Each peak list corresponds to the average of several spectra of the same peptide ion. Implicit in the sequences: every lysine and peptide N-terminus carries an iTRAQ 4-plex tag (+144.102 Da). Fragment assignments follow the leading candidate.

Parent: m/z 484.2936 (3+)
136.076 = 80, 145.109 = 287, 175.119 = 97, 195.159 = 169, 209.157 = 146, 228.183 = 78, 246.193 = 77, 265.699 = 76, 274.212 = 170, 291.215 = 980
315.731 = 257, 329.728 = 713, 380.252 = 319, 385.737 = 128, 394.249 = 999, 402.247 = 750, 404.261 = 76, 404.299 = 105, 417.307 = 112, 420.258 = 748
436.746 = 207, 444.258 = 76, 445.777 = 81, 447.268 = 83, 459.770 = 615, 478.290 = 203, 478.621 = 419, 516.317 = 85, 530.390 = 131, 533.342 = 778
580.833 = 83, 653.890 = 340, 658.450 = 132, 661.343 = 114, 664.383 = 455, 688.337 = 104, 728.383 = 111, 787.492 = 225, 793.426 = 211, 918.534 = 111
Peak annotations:
291.215,y1
420.258,y2
533.342,y3
664.383,y4
793.426,y5
417.307,b1
209.157,b1^2
530.390,b2
265.699,b2^2
658.450,b3
329.728,b3^2
787.492,b4
394.249,b4^2
918.534,b5
459.770,b5^2
516.317,b6^2
580.833,b7^2
402.247,y2-H2O
385.737,b4-NH3^2
478.290,parent-H2O^3
478.621,parent-NH3^3
145.109,tag ion
Plausible peptides:
* KIQEMIEK (confident, 99%)
Mods: only the fixed ones
Theoretical neutral mass: 1449.8591 Da
Stretches of unproven order: none

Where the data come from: The sample analysed here came from Plasmodium falciparum. MS/MS fragmentation: HCD.